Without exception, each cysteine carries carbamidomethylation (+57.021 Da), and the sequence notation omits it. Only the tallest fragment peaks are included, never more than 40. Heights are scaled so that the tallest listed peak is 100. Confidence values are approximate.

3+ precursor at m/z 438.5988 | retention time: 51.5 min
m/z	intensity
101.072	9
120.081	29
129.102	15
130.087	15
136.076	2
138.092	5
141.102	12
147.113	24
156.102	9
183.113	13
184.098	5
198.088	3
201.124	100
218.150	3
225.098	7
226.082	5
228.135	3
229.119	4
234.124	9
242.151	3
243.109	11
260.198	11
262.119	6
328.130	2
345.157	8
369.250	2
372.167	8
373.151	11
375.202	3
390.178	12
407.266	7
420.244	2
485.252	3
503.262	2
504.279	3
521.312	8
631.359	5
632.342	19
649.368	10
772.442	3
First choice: IAGLNINVVTTAK
Match probability: 90%
Competing matches: none
PTMs: none
Intensity explained: 39%
Annotation:
129.102,y1-H2O
130.087,y1-NH3
147.113,y1
201.124,y2-NH3
218.150,y2
242.151,b3
420.244,y4

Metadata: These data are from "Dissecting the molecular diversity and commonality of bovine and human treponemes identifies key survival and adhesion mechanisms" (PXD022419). Sample conditions: material: cell pellet. Peptides were generated by digestion with trypsin. Spectra were acquired on Q Exactive.